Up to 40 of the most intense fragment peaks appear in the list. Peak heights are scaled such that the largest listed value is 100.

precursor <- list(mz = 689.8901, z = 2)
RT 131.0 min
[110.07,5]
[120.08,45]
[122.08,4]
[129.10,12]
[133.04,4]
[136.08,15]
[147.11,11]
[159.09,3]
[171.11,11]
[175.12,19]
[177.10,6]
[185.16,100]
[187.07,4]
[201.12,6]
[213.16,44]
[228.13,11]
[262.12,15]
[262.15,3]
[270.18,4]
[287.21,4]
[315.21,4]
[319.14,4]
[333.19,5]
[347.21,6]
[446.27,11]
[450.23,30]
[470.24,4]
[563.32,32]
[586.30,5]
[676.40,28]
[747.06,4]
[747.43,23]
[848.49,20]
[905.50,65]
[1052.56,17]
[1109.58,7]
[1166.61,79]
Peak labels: 175.12 y1; 262.15 y2; 450.23 y4; 563.32 y5; 676.40 y6; 747.43 y7; 848.49 y8; 905.50 y9; 1052.56 y10; 1109.58 y11; 1166.61 y12; 213.16 b2; 270.18 b3; 185.16 a2; 171.11 internal-LG; 201.12 internal-IS; 228.13 internal-LGG; 262.12 internal-GGF; 319.14 internal-GGFG; 120.08 immonium F
Assignment: VLGGFGTAIISTSR [99%]
PTMs: none; Formula: C61H103N17O19; Precursor error: +2.9 ppm; Matched intensity: 84%; Backbone bonds with an ion: 11 of 13; Observed mass: 1377.766 Da

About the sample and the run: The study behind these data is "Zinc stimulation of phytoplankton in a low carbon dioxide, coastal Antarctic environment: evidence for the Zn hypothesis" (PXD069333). Sample conditions: organism: marine phytoplankton community (marine metagenome); material: seawater particulate biomass on GFF filter; setting: coastal Antarctic surface ocean, shipboard incubation; treatment: iron. Proteolysis: trypsin. What were the spectra measured on? Orbitrap Fusion.